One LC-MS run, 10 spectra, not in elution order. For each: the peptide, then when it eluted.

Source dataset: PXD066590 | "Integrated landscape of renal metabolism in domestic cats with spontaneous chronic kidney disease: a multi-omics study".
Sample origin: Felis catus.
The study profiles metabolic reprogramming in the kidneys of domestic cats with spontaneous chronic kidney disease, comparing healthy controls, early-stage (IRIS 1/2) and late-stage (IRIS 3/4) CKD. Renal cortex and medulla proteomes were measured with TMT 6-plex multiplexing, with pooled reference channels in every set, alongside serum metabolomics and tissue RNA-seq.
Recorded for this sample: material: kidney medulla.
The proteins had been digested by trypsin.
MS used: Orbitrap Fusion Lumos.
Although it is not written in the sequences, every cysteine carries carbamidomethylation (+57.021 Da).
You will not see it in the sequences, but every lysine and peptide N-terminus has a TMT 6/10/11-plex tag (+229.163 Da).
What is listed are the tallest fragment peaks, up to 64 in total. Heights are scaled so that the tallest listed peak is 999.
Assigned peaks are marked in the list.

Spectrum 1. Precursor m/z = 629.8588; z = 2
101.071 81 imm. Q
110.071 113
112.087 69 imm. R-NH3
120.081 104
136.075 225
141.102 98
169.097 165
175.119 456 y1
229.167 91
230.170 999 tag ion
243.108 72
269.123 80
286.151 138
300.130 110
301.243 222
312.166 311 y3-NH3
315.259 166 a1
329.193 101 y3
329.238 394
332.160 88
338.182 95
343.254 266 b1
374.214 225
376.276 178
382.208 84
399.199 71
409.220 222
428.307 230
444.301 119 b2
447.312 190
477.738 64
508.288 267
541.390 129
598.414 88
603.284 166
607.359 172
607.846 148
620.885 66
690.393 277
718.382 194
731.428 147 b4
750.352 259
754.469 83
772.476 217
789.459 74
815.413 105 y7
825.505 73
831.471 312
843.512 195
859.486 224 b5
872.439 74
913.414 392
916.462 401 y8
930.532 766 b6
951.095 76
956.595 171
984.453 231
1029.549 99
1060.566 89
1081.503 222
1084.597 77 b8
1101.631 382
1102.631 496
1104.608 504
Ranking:
1. ITWTQAPGR	99%
Eluted at 50.2 min

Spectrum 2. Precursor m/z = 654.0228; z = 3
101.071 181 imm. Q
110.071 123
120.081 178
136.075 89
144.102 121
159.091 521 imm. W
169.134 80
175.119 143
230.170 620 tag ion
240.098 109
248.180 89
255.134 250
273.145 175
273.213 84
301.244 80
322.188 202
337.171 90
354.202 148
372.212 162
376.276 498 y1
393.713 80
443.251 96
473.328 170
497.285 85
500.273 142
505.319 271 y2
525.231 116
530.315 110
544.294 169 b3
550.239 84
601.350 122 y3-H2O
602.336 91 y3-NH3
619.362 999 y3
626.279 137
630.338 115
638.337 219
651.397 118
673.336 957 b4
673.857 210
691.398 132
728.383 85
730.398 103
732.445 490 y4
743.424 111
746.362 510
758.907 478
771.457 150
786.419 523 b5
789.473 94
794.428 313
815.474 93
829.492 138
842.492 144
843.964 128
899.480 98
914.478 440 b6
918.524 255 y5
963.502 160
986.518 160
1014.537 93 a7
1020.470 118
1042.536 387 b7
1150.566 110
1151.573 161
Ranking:
1. EANELQQWINEK	99%
Eluted at 121.9 min

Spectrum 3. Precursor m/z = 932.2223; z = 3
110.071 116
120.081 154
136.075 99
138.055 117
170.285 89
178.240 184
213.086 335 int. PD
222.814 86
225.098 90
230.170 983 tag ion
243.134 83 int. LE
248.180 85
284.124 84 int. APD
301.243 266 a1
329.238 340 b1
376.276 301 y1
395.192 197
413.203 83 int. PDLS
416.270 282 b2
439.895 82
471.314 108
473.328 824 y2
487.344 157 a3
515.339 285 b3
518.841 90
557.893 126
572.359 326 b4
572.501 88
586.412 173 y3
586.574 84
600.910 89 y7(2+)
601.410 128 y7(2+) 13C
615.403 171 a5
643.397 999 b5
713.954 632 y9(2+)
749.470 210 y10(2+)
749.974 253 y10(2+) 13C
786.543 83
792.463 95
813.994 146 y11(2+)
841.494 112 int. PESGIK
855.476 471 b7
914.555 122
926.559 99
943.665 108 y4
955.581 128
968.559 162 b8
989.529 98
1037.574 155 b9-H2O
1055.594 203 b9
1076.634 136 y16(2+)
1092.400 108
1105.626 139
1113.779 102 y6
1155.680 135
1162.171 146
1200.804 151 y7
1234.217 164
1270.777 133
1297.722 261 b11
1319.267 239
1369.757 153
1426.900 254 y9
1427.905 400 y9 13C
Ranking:
1. VSVGAPDLSLEAPESGIKLPK	99%
Eluted at 129.0 min

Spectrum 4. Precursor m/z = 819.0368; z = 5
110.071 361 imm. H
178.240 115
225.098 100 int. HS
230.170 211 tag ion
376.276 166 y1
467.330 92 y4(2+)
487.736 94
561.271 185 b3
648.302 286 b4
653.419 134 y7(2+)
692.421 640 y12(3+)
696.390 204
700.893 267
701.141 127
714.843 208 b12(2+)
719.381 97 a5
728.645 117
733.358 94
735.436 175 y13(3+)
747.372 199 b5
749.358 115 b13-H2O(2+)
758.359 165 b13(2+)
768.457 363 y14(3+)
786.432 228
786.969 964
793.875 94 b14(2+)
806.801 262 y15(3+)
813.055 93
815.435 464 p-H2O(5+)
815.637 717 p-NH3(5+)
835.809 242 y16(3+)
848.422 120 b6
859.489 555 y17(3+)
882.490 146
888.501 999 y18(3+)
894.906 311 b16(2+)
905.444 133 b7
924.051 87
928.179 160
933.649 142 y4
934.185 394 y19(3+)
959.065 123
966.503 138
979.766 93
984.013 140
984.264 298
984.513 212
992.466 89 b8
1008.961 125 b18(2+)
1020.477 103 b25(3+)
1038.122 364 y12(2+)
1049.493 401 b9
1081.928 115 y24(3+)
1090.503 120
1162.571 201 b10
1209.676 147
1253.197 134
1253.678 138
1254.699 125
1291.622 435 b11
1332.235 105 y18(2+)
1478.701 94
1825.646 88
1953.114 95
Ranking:
1. SEDSVTGSGLEHSASDVEPGKEESWVSIKK	99%
Eluted at 90.2 min

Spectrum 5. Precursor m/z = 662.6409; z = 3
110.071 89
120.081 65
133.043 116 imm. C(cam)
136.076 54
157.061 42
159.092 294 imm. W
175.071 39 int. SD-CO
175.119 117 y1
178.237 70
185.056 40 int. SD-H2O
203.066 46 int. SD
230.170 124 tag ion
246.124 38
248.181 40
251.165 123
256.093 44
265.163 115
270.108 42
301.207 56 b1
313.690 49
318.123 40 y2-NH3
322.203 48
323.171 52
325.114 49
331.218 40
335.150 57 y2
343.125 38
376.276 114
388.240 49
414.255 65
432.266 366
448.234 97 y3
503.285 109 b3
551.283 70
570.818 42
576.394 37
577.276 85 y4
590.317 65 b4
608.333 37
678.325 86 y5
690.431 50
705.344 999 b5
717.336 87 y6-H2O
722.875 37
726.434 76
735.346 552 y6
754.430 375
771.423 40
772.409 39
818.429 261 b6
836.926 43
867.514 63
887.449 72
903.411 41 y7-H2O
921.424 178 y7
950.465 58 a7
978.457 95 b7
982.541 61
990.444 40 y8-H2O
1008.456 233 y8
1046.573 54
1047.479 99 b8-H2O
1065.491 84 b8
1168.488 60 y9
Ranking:
1. AMASDLCSWGTELCR	99%
Eluted at 121.4 min

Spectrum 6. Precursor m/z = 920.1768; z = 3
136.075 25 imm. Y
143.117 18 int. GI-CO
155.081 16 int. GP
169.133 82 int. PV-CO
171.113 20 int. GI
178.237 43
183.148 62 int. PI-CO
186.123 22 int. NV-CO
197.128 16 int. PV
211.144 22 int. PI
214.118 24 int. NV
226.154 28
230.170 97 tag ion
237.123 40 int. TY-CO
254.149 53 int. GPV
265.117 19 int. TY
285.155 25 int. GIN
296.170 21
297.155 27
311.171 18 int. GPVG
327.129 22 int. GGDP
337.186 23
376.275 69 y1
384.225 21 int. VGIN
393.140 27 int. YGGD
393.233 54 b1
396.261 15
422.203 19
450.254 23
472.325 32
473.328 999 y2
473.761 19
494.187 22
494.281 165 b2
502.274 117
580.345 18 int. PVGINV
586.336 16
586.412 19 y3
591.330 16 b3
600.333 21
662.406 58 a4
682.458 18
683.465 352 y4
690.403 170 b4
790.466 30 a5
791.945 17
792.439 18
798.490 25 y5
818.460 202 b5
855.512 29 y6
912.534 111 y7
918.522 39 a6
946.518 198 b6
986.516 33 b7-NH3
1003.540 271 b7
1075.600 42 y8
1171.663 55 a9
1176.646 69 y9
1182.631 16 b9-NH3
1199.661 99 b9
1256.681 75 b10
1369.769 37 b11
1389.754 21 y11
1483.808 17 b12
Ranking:
1. YTPVQQGPVGINVTYGGDPIPK	99%
Eluted at 127.2 min

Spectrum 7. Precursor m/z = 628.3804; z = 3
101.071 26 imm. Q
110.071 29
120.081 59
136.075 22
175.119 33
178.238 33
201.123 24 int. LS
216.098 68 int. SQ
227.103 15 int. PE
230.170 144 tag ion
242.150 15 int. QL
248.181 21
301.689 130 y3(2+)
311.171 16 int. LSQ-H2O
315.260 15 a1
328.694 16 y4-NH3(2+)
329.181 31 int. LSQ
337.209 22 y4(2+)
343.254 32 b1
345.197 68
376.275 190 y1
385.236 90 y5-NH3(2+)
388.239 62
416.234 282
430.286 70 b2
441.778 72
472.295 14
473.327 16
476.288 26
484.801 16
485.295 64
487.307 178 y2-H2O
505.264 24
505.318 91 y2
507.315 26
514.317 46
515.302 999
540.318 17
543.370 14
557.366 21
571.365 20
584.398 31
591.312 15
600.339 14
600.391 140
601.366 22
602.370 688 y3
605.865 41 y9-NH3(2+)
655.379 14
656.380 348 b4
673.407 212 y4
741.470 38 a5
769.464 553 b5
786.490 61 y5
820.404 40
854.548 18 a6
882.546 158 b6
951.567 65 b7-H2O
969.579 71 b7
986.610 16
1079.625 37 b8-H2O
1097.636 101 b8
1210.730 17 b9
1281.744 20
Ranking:
1. LSPELLSQLAPEK	99%
Eluted at 141.2 min

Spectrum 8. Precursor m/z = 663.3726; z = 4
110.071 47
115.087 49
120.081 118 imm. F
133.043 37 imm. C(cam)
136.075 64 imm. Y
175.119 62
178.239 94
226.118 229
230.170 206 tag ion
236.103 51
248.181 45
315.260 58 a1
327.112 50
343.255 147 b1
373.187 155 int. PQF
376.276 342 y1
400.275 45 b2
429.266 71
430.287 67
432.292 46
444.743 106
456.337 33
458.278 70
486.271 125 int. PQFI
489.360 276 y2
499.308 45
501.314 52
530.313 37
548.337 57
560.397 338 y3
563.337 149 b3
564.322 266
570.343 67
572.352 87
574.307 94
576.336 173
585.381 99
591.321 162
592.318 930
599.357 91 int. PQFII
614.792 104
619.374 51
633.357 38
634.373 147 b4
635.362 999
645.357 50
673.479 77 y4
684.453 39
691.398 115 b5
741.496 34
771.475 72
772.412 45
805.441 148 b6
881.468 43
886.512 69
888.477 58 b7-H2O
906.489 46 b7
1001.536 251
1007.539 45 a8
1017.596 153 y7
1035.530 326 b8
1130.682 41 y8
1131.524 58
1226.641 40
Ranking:
1. LGYAGNTEPQFIIPSCIAIK	99%
Eluted at 148.3 min

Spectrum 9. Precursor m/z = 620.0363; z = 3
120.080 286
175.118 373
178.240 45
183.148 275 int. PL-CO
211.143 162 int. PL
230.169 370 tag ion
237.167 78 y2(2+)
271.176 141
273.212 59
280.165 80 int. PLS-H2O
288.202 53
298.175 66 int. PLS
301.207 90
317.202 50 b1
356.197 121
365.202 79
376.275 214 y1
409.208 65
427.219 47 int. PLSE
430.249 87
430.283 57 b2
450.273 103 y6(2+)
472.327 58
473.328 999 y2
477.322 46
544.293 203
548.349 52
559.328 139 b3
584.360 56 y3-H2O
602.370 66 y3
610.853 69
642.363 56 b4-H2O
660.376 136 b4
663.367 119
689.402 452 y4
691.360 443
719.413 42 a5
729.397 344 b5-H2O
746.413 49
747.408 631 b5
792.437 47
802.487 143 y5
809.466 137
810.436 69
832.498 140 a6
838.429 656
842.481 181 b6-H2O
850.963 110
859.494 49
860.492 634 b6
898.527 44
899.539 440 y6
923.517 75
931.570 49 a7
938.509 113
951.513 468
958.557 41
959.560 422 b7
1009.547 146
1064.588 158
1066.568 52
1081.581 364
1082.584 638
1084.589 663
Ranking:
1. SLETSLVPLSEPK	99%
Eluted at 119.0 min

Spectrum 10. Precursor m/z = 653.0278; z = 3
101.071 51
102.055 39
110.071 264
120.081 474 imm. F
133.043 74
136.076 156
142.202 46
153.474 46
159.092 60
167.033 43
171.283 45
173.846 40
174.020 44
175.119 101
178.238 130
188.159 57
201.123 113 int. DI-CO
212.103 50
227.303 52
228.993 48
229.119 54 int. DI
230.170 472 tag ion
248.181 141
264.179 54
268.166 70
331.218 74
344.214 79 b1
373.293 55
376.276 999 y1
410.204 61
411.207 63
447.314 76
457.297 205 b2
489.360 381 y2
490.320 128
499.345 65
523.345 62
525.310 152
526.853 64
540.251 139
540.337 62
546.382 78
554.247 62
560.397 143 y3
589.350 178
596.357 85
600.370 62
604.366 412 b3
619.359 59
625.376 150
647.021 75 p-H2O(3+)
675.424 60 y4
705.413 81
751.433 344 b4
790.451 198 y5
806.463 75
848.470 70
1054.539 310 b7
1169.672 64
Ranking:
1. NLFFSTDIDDAIK	99%
Eluted at 146.0 min